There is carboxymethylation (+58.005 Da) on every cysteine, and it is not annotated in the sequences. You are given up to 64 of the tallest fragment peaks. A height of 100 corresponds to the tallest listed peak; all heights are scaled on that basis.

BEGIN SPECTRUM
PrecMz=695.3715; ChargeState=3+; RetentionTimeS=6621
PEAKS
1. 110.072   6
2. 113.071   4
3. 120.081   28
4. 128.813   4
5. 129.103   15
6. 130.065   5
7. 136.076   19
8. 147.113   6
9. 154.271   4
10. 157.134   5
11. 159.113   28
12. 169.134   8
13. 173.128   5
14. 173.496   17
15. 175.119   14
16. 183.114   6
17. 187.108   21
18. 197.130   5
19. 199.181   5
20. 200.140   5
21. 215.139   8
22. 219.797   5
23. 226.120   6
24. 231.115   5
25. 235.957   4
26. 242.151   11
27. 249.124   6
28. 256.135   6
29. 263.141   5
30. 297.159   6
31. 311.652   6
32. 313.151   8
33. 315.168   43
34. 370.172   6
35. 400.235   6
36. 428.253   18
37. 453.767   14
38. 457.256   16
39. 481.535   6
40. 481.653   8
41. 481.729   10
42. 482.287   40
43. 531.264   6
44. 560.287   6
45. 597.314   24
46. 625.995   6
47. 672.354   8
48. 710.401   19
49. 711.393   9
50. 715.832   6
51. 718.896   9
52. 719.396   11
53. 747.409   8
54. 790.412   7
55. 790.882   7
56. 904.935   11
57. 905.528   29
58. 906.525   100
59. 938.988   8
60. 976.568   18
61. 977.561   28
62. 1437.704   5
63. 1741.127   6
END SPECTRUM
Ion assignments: 175.119 is y1 | 482.287 is y4 | 597.314 is y5 | 710.401 is y6 | 906.525 is y8 | 453.767 is y8(2+) | 977.561 is y9 | 718.896 is y13(2+) | 747.409 is y14(2+) | 187.108 is b2 | 315.168 is b3 | 428.253 is b4 | 297.159 is b3-H2O | 159.113 is a2 | 169.134 is PV-CO internal | 197.130 is PV internal | 242.151 is QL internal | 313.151 is PTN internal | 370.172 is GPTN internal | 531.264 is PTNFA internal | 110.072 is Imm-H | 120.081 is Imm-F | 136.076 is Imm-Y | 719.396 is y13(2+) iso1
Candidate: SVQLYGPTNFAPVIN[+0.9840]HVAR (confidence 0.99)
PTMs: deamidation on N15
Mass error: +3.6 ppm
Backbone bonds with an ion: 11 of 18
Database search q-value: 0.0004
Source protein: Copine-8 (CPNE8, Q86YQ8)
Taxon: Homo sapiens
Measured neutral mass: 2083.093 Da
Order not shown by the fragments: S1-V2, P7-F10, P12-V13, H16-A18

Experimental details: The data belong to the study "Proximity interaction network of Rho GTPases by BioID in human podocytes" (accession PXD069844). Sample species: Homo sapiens. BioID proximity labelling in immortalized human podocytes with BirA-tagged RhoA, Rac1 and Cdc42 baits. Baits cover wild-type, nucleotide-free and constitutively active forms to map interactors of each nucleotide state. Sample conditions: material: immortalized podocytes, streptavidin pulldown; treatment: BioID bait Rac1; genotype: wild type. Cleavage enzyme: trypsin. Run on Orbitrap Fusion.